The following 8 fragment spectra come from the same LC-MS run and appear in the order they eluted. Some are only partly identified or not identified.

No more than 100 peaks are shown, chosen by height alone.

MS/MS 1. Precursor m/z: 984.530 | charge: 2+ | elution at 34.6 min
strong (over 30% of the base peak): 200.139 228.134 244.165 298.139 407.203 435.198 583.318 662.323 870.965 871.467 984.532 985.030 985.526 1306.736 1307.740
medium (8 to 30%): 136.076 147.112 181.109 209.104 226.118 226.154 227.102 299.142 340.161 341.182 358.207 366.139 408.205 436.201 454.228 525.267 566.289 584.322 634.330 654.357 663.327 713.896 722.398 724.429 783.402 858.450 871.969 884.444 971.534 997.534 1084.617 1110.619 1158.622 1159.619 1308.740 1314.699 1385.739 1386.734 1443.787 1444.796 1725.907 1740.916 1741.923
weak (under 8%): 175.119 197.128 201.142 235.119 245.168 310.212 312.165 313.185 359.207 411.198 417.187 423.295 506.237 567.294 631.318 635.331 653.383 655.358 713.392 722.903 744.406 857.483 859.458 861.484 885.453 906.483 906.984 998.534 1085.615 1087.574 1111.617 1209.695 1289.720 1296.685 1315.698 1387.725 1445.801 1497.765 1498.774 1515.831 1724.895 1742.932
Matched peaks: 147.112 = y(1) | 244.165 = y(2) | 358.207 = y(3) | 583.318 = y(5) | 654.357 = y(6) | 783.402 = y(7) | 884.444 = y(8) | 997.534 = y(9) | 1110.619 = y(10) | 1209.695 = y(11) | 1306.736 = y(12) | 1443.787 = y(13) | 722.398 = y(13) 2+ | 1740.916 = y(16) | 870.965 = y(16) 2+ | 906.483 = y(17) 2+ | 228.134 = b(2) | 454.228 = b(4) | 525.267 = b(5) | 662.323 = b(6) | 858.450 = b(8) | 971.534 = b(9) | 1084.617 = b(10) | 1314.699 = b(12) | 1385.739 = b(13) | 1724.895 = b(16) | 226.154 = y(2)-H2O | 341.182 = y(3)-NH3 | 566.289 = y(5)-NH3 | 1289.720 = y(12)-NH3 | 713.392 = y(13)-H2O 2+ | 713.896 = y(13)-NH3 2+ | 1296.685 = b(12)-H2O | 200.139 = a(2) | 634.330 = a(6) | 984.532 = precursor 2+ | 181.109 = int. AH-CO | 197.128 = int. PV | 209.104 = int. AH | 226.118 = int. PQ | 227.102 = int. PE | 235.119 = int. HP | 298.139 = int. APE | 310.212 = int. PVL | 340.161 = int. PQN | 411.198 = int. APQN | 423.295 = int. PVLL | 435.198 = int. PEAH | 631.318 = int. PEAHPV | 653.383 = int. PVLLTE | 201.142 = a(2) M+1 | 245.168 = y(2) M+1 | 299.142 = int. APE M+1 | 436.201 = int. PEAH M+1 | 567.294 = y(5)-NH3 M+1 | 584.322 = y(5) M+1 | 635.331 = a(6) M+1 | 655.358 = y(6) M+1 | 663.327 = b(6) M+1 | 722.903 = y(13) 2+ M+1 | 859.458 = b(8) M+1 | 871.467 = y(16) 2+ M+1 | 871.969 = y(16) 2+ M+2 | 885.453 = y(8) M+1 | 906.984 = y(17) 2+ M+1 | 985.030 = precursor 2+ M+1 | 985.526 = precursor 2+ M+2 | 998.534 = y(9) M+1 | 1085.615 = b(10) M+1 | 1111.617 = y(10) M+1 | 1307.740 = y(12) M+1 | 1308.740 = y(12) M+2 | 1315.698 = b(12) M+1 | 1386.734 = b(13) M+1 | 1444.796 = y(13) M+1 | 1445.801 = y(13) M+2 | 1725.907 = b(16) M+1 | 1741.923 = y(16) M+1 | 1742.932 = y(16) M+2
Peptide: (cam)-VAPEAHPVLLTEAPQNPK (prob. 0.85); or anything else (prob. 0.15)
Formula: C88H142N24O27; Residues whose order the peaks leave open: P3-E4, P14-Q15

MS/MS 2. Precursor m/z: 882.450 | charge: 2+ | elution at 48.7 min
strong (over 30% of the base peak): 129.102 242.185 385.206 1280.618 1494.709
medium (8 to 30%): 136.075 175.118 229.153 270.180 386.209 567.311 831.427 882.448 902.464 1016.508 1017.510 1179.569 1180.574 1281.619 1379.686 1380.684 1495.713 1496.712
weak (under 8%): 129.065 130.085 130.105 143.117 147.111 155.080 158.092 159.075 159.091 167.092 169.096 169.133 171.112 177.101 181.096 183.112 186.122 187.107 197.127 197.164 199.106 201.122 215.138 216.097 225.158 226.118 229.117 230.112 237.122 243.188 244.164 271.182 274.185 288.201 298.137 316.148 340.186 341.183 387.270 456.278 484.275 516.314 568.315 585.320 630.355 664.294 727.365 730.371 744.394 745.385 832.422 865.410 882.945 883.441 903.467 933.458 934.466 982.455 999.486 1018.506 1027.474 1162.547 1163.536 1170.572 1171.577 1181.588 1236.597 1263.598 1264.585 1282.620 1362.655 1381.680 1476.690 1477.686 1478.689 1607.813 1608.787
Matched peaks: 175.118 = y(1) | 274.185 = y(2) | 387.270 = y(3) | 516.314 = y(4) | 630.355 = y(5) | 744.394 = y(6) | 831.427 = y(7) | 902.464 = y(8) | 1016.508 = y(9) | 1179.569 = y(10) | 1280.618 = y(11) | 1379.686 = y(12) | 1494.709 = y(13) | 270.180 = b(2) | 385.206 = b(3) | 484.275 = b(4) | 585.320 = b(5) | 933.458 = b(8) | 158.092 = y(1)-NH3 | 727.365 = y(6)-NH3 | 999.486 = y(9)-NH3 | 1162.547 = y(10)-NH3 | 1263.598 = y(11)-NH3 | 1362.655 = y(12)-NH3 | 1476.690 = y(13)-H2O | 1477.686 = y(13)-NH3 | 567.311 = b(5)-H2O | 730.371 = b(6)-H2O | 129.102 = a(1) | 242.185 = a(2) | 456.278 = a(4) | 882.448 = precursor 2+ | 159.075 = int. AS | 183.112 = int. VT-H2O | 201.122 = int. VT | 229.117 = int. LD | 298.137 = int. DVT-H2O | 316.148 = int. DVT | 136.075 = immonium Y | 130.105 = a(1) M+1 | 243.188 = a(2) M+1 | 271.182 = b(2) M+1 | 386.209 = b(3) M+1 | 568.315 = b(5)-H2O M+1 | 882.945 = precursor 2+ M+1 | 883.441 = precursor 2+ M+2 | 903.467 = y(8) M+1 | 934.466 = b(8) M+1 | 1017.510 = y(9) M+1 | 1018.506 = y(9) M+2 | 1180.574 = y(10) M+1 | 1281.619 = y(11) M+1 | 1282.620 = y(11) M+2 | 1380.684 = y(12) M+1 | 1381.680 = y(12) M+2 | 1478.689 = y(13)-NH3 M+1 | 1495.713 = y(13) M+1 | 1496.712 = y(13) M+2
Peptide: (cam)-VLDVTYNASNNELVR (prob. 0.70); or anything else (prob. 0.30)

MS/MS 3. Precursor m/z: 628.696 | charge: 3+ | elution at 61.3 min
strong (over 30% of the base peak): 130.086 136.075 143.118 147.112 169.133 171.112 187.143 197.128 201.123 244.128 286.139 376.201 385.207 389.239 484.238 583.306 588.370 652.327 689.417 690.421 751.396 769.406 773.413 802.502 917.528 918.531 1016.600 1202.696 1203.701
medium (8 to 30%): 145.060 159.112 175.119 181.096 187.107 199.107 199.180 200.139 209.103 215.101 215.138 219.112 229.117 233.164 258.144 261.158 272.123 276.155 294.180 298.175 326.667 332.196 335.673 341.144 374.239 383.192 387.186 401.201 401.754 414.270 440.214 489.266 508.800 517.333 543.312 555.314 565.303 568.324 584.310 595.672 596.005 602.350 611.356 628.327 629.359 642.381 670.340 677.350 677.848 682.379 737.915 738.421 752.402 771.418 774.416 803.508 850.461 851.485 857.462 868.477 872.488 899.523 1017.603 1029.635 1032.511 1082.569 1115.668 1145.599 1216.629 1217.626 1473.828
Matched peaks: 147.112 = y(1) | 276.155 = y(2) | 389.239 = y(3) | 517.333 = y(4) | 588.370 = y(5) | 689.417 = y(6) | 802.502 = y(7) | 401.754 = y(7) 2+ | 917.528 = y(8) | 1016.600 = y(9) | 508.800 = y(9) 2+ | 1115.668 = y(10) | 1202.696 = y(11) | 595.672 = y(16) 3+ | 197.128 = b(2) | 298.175 = b(3) | 583.306 = b(5) | 682.379 = b(6) | 769.406 = b(7) | 868.477 = b(8) | 1082.569 = b(10) | 130.086 = y(1)-NH3 | 258.144 = y(2)-H2O | 899.523 = y(8)-H2O | 642.381 = y(12)-H2O 2+ | 751.396 = b(7)-H2O | 850.461 = b(8)-H2O | 169.133 = a(2) | 555.314 = a(5) | 159.112 = int. VS-CO | 171.112 = int. PT-CO | 181.096 = int. PT-H2O | 187.107 = int. VS | 187.143 = int. TI-CO | 199.107 = int. PT | 200.139 = int. AK | 201.123 = int. DL-CO | 215.101 = int. VD | 215.138 = int. TI | 229.117 = int. DL | 244.128 = int. D(cam)V-CO | 272.123 = int. D(cam)V | 286.139 = int. ID(cam) | 385.207 = int. ID(cam)V | 387.186 = int. TID(cam) | 401.201 = int. SVVD | 414.270 = int. LTAK | 484.238 = int. PTID(cam) | 670.340 = int. PTID(cam)VS | 584.310 = b(5) M+1 | 596.005 = y(16) 3+ M+1 | 690.421 = y(6) M+1 | 752.402 = b(7)-H2O M+1 | 803.508 = y(7) M+1 | 918.531 = y(8) M+1 | 1017.603 = y(9) M+1 | 1203.701 = y(11) M+1
Peptide: VPTID(cam)VSVVDLTAKLEK (prob. 0.85); or PVTID(cam)VSVVDLTAKLEK (prob. 0.05)
The order of two neighbouring residues is in doubt.
Formula: C84H146N20O28; Residues whose order the peaks leave open: I4-D5

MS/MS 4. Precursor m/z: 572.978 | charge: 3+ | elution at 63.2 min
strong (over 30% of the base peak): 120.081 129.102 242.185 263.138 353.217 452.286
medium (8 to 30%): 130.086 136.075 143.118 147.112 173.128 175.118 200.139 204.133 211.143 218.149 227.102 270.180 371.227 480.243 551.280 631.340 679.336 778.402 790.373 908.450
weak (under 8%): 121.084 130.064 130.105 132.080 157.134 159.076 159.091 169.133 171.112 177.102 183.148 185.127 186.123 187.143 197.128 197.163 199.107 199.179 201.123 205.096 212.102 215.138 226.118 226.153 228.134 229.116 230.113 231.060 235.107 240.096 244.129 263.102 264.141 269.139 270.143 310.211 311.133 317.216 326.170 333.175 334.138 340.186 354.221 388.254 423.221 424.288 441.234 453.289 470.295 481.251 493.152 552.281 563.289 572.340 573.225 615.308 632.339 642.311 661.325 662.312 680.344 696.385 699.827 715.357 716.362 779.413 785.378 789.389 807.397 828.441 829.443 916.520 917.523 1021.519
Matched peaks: 147.112 = y(1) | 218.149 = y(2) | 333.175 = y(3) | 480.243 = y(4) | 551.280 = y(5) | 679.336 = y(6) | 807.397 = y(7) | 908.450 = y(8) | 1021.519 = y(9) | 270.180 = b(2) | 371.227 = b(3) | 470.295 = b(4) | 696.385 = b(6) | 130.086 = y(1)-NH3 | 200.139 = y(2)-H2O | 201.123 = y(2)-NH3 | 661.325 = y(6)-H2O | 662.312 = y(6)-NH3 | 789.389 = y(7)-H2O | 790.373 = y(7)-NH3 | 615.308 = y(11)-H2O 2+ | 353.217 = b(3)-H2O | 452.286 = b(4)-H2O | 129.102 = a(1) | 242.185 = a(2) | 169.133 = int. VP-CO | 187.143 = int. LT-CO | 197.128 = int. VP | 199.107 = int. PE-CO | 212.102 = int. TQ-H2O | 215.138 = int. LT | 227.102 = int. PE | 230.113 = int. TQ | 235.107 = int. FD-CO | 263.102 = int. FD | 326.170 = int. VPE | 334.138 = int. AFD | 340.186 = int. PEL | 441.234 = int. PELT | 120.081 = immonium F | 121.084 = immonium F M+1 | 130.105 = a(1) M+1 | 354.221 = b(3)-H2O M+1 | 453.289 = b(4)-H2O M+1 | 481.251 = y(4) M+1 | 552.281 = y(5) M+1 | 680.344 = y(6) M+1
Peptide: (cam)-VLTVPELTQQAFDAK (prob. 0.75); or anything else (prob. 0.25)

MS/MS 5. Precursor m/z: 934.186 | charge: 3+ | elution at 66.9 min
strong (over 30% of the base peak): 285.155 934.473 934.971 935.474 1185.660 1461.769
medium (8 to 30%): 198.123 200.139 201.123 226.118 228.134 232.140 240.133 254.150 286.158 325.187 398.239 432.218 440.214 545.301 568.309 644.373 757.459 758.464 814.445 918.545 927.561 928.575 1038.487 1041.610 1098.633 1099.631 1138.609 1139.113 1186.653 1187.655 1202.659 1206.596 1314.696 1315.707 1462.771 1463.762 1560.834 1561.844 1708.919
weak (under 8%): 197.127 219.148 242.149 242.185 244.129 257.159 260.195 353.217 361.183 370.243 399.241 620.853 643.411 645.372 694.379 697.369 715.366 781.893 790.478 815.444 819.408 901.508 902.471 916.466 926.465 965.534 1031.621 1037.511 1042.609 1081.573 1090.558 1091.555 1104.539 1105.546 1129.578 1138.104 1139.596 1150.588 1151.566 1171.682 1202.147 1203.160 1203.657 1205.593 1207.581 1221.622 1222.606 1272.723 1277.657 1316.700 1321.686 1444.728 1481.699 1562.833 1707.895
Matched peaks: 232.140 = y(2) | 361.183 = y(3) | 432.218 = y(4) | 545.301 = y(5) | 644.373 = y(6) | 757.459 = y(7) | 927.561 = y(9) | 1041.610 = y(10) | 1098.633 = y(11) | 1185.660 = y(12) | 1314.696 = y(13) | 1461.769 = y(14) | 1560.834 = y(15) | 1707.895 = y(16) | 1138.104 = y(21) 2+ | 1202.147 = y(22) 2+ | 285.155 = b(2) | 398.239 = b(3) | 965.534 = b(8) | 620.853 = b(10) 2+ | 1444.728 = y(14)-NH3 | 1129.578 = y(21)-NH3 2+ | 257.159 = a(2) | 370.243 = a(3) | 198.123 = int. PQ-CO | 200.139 = int. NI-CO | 226.118 = int. PQ | 228.134 = int. NI | 242.185 = int. IK | 244.129 = int. DK | 325.187 = int. PQV | 440.214 = int. PQVD | 568.309 = int. PQVDK | 286.158 = b(2) M+1 | 399.241 = b(3) M+1 | 645.372 = y(6) M+1 | 758.464 = y(7) M+1 | 1042.609 = y(10) M+1 | 1099.631 = y(11) M+1 | 1138.609 = y(21) 2+ M+1 | 1139.113 = y(21) 2+ M+2 | 1186.653 = y(12) M+1 | 1187.655 = y(12) M+2 | 1202.659 = y(22) 2+ M+1 | 1203.160 = y(22) 2+ M+2 | 1203.657 = y(22) 2+ M+3 | 1315.707 = y(13) M+1 | 1316.700 = y(13) M+2 | 1462.771 = y(14) M+1 | 1561.844 = y(15) M+1
Peptide: (cam)-INIKPQVDKFVFESGNGIIVLAEGR (prob. 0.70); or anything else (prob. 0.30)

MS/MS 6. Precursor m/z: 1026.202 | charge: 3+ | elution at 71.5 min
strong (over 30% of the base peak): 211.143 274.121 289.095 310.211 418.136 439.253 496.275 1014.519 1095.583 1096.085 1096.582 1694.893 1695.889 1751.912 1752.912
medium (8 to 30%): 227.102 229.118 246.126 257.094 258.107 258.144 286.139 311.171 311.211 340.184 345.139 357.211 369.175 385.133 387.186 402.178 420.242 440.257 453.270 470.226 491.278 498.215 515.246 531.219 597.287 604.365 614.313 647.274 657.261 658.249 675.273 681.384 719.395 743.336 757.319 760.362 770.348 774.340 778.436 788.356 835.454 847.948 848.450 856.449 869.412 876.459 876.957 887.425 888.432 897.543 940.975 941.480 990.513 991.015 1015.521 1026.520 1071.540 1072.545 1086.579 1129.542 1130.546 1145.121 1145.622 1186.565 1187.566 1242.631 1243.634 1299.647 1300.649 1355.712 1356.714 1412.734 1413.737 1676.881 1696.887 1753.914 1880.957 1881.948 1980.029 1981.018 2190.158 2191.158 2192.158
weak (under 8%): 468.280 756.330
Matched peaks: 420.242 = y(4) | 491.278 = y(5) | 604.365 = y(6) | 719.395 = y(7) | 856.449 = y(8) | 1014.519 = y(10) | 1129.542 = y(11) | 1242.631 = y(12) | 1355.712 = y(13) | 1694.893 = y(16) | 847.948 = y(16) 2+ | 1880.957 = y(17) | 940.975 = y(17) 2+ | 1980.029 = y(18) | 990.513 = y(18) 2+ | 2190.158 = y(20) | 1095.583 = y(20) 2+ | 1145.121 = y(21) 2+ | 274.121 = b(2) | 402.178 = b(3) | 531.219 = b(4) | 675.273 = b(6) | 788.356 = b(7) | 887.425 = b(8) | 1676.881 = y(16)-H2O | 1086.579 = y(20)-H2O 2+ | 657.261 = b(6)-H2O | 658.249 = b(6)-NH3 | 770.348 = b(7)-H2O | 869.412 = b(8)-H2O | 246.126 = a(2) | 760.362 = a(7) | 211.143 = int. PI | 227.102 = int. PE | 229.118 = int. ID | 258.107 = int. QE | 258.144 = int. SGL | 286.139 = int. VE(cam) | 289.095 = int. C(cam)Q | 310.211 = int. LVP | 340.184 = int. PEI | 345.139 = int. QES | 357.211 = int. SGLV | 387.186 = int. ESGL | 418.136 = int. C(cam)QE | 453.270 = int. PEIL | 496.275 = int. PIVE(cam) | 681.384 = int. PEILID | 311.211 = int. LVP M+1 | 848.450 = y(16) 2+ M+1 | 888.432 = b(8) M+1 | 941.480 = y(17) 2+ M+1 | 991.015 = y(18) 2+ M+1 | 1015.521 = y(10) M+1 | 1096.085 = y(20) 2+ M+1 | 1096.582 = y(20) 2+ M+2 | 1130.546 = y(11) M+1 | 1145.622 = y(21) 2+ M+1 | 1243.634 = y(12) M+1 | 1356.714 = y(13) M+1 | 1695.889 = y(16) M+1 | 1696.887 = y(16) M+2 | 1881.948 = y(17) M+1 | 1981.018 = y(18) M+1 | 2191.158 = y(20) M+1 | 2192.158 = y(20) M+2
Peptide: IC(cam)QESGLVPIVE(cam)PEILIDGTHDLATTAK (prob. 0.25); or IC(cam)QESGLVPIVEPEILIDGTH(cam)DLATTAK (prob. 0.25); or IC(cam)QESGLVPIVEPEILIDGTHD(cam)LATTAK (prob. 0.10); or IC(cam)QESGLVPIVEPEILID(cam)GTHDLATTAK (prob. 0.05); or anything else (prob. 0.35)
Too few site-determining ions to place the modification firmly.

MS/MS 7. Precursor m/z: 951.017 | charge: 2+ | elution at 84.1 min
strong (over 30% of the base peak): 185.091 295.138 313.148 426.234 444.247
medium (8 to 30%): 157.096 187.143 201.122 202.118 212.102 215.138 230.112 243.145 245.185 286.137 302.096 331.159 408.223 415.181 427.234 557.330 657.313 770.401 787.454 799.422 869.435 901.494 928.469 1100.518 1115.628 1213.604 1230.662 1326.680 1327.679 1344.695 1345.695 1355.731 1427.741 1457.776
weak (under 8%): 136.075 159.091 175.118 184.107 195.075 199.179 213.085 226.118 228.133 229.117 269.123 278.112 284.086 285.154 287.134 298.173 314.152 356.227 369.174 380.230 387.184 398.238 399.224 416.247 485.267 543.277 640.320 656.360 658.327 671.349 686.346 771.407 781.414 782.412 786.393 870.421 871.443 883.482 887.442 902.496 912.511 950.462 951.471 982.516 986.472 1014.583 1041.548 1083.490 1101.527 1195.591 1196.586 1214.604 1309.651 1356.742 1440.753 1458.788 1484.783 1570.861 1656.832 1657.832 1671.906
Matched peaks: 245.185 = y(2) | 787.454 = y(7) | 901.494 = y(8) | 1014.583 = y(9) | 1115.628 = y(10) | 1230.662 = y(11) | 1344.695 = y(12) | 1457.776 = y(13) | 1570.861 = y(14) | 1671.906 = y(15) | 230.112 = b(2) | 331.159 = b(3) | 444.247 = b(4) | 557.330 = b(5) | 786.393 = b(7) | 887.442 = b(8) | 1355.731 = b(12) | 1484.783 = b(13) | 1656.832 = b(15) | 399.224 = y(4)-H2O | 883.482 = y(8)-H2O | 1326.680 = y(12)-H2O | 1440.753 = y(13)-NH3 | 212.102 = b(2)-H2O | 313.148 = b(3)-H2O | 426.234 = b(4)-H2O | 869.435 = b(8)-H2O | 870.421 = b(8)-NH3 | 982.516 = b(9)-H2O | 202.118 = a(2) | 416.247 = a(4) | 187.143 = int. TL-CO | 201.122 = int. DL-CO | 215.138 = int. TL | 228.133 = int. IN | 229.117 = int. DL | 243.145 = int. NK | 284.086 = int. EGD-H2O | 286.137 = int. GDL | 302.096 = int. EGD | 356.227 = int. INK | 415.181 = int. LEGD | 485.267 = int. NKLE | 314.152 = b(3)-H2O M+1 | 427.234 = b(4)-H2O M+1 | 902.496 = y(8) M+1 | 1327.679 = y(12)-H2O M+1 | 1345.695 = y(12) M+1 | 1356.742 = b(12) M+1 | 1458.788 = y(13) M+1 | 1657.832 = b(15) M+1
Peptide: (cam)-ATTLINDTINKLEGDLL (prob. 0.75); or anything else (prob. 0.25)

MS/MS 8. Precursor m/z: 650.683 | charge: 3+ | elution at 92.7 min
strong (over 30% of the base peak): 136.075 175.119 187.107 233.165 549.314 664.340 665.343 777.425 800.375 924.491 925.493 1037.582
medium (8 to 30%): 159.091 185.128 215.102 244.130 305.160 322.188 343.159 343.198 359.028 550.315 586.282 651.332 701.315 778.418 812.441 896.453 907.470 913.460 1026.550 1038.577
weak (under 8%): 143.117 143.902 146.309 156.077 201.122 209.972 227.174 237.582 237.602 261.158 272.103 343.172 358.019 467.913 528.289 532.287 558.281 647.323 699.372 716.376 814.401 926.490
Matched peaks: 175.119 = y(1) | 322.188 = y(2) | 549.314 = y(4) | 664.340 = y(5) | 777.425 = y(6) | 924.491 = y(7) | 1037.582 = y(8) | 215.102 = b(2) | 586.282 = b(5) | 701.315 = b(6) | 800.375 = b(7) | 913.460 = b(8) | 1026.550 = b(9) | 305.160 = y(2)-NH3 | 532.287 = y(4)-NH3 | 907.470 = y(7)-NH3 | 187.107 = a(2) | 227.174 = int. LL | 233.165 = int. LF-CO | 244.130 = int. N(deam)K | 261.158 = int. LF | 343.159 = int. QDV | 343.198 = int. VN(deam)K | 550.315 = y(4) M+1 | 665.343 = y(5) M+1 | 925.493 = y(7) M+1 | 926.490 = y(7) M+2 | 1038.577 = y(8) M+1
Peptide: DVN(deam)KQDVLLFIDNIFR (prob. 0.70); or DVNKQ(deam)DVLLFIDNIFR (prob. 0.25)
Too few site-determining ions to place the modification firmly.

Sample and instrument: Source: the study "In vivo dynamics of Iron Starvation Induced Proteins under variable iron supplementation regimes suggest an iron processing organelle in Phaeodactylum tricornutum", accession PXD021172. Material from Phaeodactylum tricornutum was analysed. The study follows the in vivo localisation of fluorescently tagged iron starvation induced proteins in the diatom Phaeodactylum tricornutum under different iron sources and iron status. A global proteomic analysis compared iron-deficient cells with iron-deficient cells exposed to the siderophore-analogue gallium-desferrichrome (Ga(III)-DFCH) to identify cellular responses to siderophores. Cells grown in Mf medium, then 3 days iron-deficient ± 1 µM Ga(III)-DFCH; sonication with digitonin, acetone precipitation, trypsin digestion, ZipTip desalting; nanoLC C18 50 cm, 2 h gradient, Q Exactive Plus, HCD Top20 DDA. Sample details: material: cells. Digestion of the proteins employed trypsin. Note that the instrument was Q Exactive Plus.